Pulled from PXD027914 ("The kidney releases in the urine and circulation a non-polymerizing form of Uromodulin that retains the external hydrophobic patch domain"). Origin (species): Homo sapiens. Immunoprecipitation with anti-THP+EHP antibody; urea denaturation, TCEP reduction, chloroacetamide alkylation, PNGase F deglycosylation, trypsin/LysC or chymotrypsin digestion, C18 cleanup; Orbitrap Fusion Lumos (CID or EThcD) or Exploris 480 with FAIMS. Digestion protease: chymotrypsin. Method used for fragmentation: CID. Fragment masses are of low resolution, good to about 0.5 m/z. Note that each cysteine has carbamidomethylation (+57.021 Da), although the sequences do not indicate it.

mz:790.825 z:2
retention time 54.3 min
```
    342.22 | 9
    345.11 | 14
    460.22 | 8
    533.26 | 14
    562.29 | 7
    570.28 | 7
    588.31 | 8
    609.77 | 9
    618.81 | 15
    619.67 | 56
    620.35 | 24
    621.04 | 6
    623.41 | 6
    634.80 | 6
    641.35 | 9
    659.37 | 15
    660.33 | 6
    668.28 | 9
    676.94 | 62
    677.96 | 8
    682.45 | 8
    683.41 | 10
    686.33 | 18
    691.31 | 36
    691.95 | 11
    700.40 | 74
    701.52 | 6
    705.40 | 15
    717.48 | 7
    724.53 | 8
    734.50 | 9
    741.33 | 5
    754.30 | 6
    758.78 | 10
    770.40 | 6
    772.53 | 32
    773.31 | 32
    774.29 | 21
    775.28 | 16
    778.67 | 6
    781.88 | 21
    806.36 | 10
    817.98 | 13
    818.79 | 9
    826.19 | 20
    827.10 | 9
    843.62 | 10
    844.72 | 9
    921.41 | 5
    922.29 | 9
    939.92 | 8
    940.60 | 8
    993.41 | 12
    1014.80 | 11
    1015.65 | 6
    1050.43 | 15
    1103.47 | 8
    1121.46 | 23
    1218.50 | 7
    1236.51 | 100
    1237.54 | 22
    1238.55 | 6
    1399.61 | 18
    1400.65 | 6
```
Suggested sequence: TISGTQAM[Oxidation]DEADYY (very high)
Modified residues: oxidation on M8 | Molecular formula: C66H97N15O28S | Theoretical neutral mass: 1579.6348 Da | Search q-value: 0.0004 | Species: Homo sapiens | Observed mass: 1579.635 Da | Order taken from the database: T1-Q6, A11-D12
Peak annotations:
  342.22 b4-NH3
  345.11 y2
  460.22 y3 or b5
  570.28 b6-H2O
  588.31 b6
  641.35 b7-H2O
  659.37 b7
  775.28 y6
  781.88 prec-H2O++
  806.36 b8
  921.41 b9
  922.29 y7
  993.41 y8
  1050.43 b10
  1121.46 y9 or b11
  1218.50 b12-H2O
  1236.51 b12
  1237.54 b12 M+1
  1399.61 b13
  1400.65 b13 M+1